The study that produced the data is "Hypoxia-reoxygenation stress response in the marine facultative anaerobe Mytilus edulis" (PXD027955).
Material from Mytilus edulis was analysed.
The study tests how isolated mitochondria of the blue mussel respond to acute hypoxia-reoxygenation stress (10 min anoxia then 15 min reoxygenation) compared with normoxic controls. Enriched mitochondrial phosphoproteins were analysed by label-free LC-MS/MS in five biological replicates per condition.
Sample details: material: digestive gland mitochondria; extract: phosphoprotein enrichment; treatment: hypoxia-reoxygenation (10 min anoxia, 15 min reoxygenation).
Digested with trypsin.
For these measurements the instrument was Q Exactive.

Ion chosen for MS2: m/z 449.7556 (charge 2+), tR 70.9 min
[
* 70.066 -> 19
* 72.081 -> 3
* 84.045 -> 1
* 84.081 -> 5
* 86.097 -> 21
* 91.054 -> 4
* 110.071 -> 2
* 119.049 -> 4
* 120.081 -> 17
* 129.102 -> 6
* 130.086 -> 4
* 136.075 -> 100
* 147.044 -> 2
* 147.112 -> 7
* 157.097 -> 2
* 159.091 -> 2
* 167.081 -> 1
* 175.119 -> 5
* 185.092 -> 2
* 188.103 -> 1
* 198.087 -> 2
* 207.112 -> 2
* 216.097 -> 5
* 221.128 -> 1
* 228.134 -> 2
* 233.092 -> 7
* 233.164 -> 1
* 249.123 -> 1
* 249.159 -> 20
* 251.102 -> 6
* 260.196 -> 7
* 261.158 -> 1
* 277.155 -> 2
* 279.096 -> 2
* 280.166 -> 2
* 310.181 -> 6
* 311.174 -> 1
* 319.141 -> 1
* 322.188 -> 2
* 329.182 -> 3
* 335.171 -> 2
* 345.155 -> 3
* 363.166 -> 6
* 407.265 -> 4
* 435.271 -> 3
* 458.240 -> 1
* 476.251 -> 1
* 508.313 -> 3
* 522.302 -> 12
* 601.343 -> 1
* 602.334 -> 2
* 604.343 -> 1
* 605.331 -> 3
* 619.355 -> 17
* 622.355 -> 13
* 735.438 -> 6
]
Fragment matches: 147.11 y1 +K, 260.20 y2 +L, 407.27 y3 +F, 508.31 y4 +T, 622.36 y5 +N, 735.44 y6 +L, 277.16 b2 +YL, 129.10 y1-H2O, 130.09 y1-NH3, 604.34 y5-H2O, 605.33 y5-NH3, 249.16 a2, 188.10 internal NT-CO, 198.09 internal NT-H2O, 216.10 internal NT, 221.13 internal TF-CO, 228.13 internal LN, 233.16 internal FL-CO, 249.12 internal TF, 261.16 internal FL, 311.17 internal LNT-H2O, 329.18 internal LNT, 345.16 internal NTF-H2O, 363.17 internal NTF, 476.25 internal LNTF, 84.08 imm(K-NH3), 86.10 imm(L/I), 120.08 imm(F), 136.08 imm(Y)
Putative peptide: YLNTFLK (confidence 0.98)
Modified residues: none; Monoisotopic mass: 897.4960 Da; Intensity explained: 69%; Neutral mass: 897.497 Da; Residues whose order the peaks leave open: none